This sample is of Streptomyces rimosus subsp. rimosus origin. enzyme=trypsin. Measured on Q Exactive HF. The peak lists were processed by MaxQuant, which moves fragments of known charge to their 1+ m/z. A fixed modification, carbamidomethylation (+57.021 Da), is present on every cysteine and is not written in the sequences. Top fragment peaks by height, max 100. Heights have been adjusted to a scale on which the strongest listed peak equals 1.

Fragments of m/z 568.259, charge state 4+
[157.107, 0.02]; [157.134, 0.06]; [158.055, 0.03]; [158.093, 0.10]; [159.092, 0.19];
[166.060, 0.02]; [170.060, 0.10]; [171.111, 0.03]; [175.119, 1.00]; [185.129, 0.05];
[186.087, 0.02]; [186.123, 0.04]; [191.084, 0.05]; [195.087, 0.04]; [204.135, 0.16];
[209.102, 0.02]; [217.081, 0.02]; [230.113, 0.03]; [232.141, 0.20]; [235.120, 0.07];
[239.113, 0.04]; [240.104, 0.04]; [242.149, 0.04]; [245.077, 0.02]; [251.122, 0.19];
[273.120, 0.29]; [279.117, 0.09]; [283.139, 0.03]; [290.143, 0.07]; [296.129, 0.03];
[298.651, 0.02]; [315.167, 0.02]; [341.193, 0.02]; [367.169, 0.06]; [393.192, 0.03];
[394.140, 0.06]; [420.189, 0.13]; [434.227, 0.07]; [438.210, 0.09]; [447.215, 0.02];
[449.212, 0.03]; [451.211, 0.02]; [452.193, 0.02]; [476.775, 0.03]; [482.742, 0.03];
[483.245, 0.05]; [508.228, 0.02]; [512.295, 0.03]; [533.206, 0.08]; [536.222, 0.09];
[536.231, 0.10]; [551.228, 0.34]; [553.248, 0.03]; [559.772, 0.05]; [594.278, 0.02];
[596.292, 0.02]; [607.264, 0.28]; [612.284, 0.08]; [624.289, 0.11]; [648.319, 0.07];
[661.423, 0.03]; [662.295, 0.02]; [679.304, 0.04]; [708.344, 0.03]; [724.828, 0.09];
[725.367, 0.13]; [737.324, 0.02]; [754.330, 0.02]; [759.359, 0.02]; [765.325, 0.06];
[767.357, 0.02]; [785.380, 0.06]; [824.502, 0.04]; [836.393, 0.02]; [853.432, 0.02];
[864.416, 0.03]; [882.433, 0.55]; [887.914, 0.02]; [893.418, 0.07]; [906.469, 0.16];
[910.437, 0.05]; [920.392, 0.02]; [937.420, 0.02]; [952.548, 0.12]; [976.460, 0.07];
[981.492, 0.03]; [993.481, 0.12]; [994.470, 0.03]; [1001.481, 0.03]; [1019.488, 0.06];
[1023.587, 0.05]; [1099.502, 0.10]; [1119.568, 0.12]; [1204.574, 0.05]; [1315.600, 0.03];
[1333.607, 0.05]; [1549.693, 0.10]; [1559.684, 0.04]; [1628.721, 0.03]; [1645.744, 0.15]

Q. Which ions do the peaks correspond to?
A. 204.135 -> y2, 434.227 -> y4, 648.319 -> y6, 785.380 -> y7, 393.192 -> y7++, 882.433 -> y8, 1019.488 -> y9, 1204.574 -> y11, 1333.607 -> y12, 724.828 -> y13++, 1549.693 -> y14, 887.914 -> y17++, 553.248 -> b5, 624.289 -> b6, 937.420 -> b9, 186.123 -> y2-H2O, 315.167 -> y3-H2O, 209.102 -> y4-NH3++, 767.357 -> y7-H2O, 864.416 -> y8-H2O, 1001.481 -> y9-H2O, 594.278 -> y11-NH3++, 1315.600 -> y12-H2O, 1628.721 -> y15-H2O, 596.292 -> a6, 449.212 -> internal-PHVD, 679.304 -> internal-PHVDTE, 159.092 -> W immonium

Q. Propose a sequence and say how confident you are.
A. WATHGAPTDENAHPHVDTEGK
Match probability: 99%

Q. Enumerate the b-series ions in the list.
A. b5, b6 and b9.

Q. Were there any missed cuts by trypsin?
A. It has none.